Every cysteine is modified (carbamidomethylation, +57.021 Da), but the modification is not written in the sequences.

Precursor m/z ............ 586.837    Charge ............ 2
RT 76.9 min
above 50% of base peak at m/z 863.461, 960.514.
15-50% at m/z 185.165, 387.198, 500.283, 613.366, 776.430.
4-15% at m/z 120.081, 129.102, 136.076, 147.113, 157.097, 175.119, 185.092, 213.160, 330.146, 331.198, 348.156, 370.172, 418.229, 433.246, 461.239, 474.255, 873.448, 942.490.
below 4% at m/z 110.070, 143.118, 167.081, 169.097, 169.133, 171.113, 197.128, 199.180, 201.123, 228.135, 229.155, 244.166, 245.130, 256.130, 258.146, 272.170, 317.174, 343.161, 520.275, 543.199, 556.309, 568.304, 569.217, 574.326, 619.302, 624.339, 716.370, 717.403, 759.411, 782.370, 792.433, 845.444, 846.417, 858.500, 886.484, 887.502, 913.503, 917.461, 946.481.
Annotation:
y1	175.119
y3	387.198
y4	500.283
y5	613.366
y6	776.430
y7	863.461
y8	960.514
b2	213.160
y3-NH3	370.172
y7-H2O	845.444
a2	185.165
int(PS-CO)	157.097
int(PS-H2O)	167.081
int(VP-CO)	169.133
int(PS)	185.092
int(VP)	197.128
int(PSY-H2O)	330.146
int(PSY)	348.156
int(PSYL)	461.239
int(PSYLL)	574.326
Imm-Y	136.076
Candidates, best first:
1) IVPSYLLPDR	99%
Theoretical neutral mass: 1171.6601 Da
Matched intensity: 73%
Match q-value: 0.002
Precursor neutral mass: 1171.659 Da

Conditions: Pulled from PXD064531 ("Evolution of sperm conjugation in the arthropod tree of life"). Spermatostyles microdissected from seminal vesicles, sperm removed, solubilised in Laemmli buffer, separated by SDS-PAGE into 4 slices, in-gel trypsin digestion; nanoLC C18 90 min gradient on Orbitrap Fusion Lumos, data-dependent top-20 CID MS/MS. Recorded for this sample: organism: Cuerna striata; material: spermatostyles (pooled from several males); extract: SDS-PAGE gel slice, in-gel tryptic digest; fraction: gel slice 2. Protein digestion was performed with trypsin. Acquired on Orbitrap Fusion Lumos.